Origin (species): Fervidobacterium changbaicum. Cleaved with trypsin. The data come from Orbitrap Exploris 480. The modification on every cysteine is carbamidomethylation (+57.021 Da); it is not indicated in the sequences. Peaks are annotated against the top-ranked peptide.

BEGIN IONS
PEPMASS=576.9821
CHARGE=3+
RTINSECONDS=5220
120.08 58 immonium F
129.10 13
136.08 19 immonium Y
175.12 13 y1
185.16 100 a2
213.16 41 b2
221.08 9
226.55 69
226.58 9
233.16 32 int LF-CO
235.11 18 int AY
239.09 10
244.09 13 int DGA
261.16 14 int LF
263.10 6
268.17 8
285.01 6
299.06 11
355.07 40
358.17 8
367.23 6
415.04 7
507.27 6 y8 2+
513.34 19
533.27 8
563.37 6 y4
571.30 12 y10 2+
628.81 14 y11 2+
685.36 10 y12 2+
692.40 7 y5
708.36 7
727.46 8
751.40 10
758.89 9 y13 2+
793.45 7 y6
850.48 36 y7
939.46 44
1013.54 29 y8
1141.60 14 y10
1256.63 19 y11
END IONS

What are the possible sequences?
VLFLDGAYGTELFKR
Estimated confidence: secure